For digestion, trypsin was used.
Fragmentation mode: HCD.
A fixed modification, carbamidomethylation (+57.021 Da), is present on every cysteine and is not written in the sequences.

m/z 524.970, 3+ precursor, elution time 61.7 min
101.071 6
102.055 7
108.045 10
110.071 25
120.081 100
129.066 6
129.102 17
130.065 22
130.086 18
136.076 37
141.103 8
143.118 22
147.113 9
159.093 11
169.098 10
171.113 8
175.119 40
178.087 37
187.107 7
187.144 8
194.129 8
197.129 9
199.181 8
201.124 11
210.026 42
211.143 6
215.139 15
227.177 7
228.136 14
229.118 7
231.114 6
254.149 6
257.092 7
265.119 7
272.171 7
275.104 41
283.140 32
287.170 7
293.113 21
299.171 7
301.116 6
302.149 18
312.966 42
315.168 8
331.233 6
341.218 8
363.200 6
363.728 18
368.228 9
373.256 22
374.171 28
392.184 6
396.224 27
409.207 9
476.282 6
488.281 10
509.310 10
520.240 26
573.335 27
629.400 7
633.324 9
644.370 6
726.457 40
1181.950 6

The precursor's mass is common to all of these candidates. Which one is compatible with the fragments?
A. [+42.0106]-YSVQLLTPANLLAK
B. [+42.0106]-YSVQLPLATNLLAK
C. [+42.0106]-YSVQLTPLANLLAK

A fits best.

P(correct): 99%
Peak labels:
101.071 → immonium Q
129.102 → y1-H2O
130.086 → y1-NH3
136.076 → immonium Y
147.113 → y1
178.087 → a1
201.124 → y2-NH3
265.119 → a2
275.104 → b2-H2O
283.140 → int(PAN)
293.113 → b2
299.171 → int(ANL)
315.168 → int(SVQ)
331.233 → y3
341.218 → int(VQL)
363.728 → y7 2+
374.171 → b3-H2O
392.184 → b3
396.224 → int(PANL)
509.310 → int(PANLL)
520.240 → b4
629.400 → y6
633.324 → b5
726.457 → y7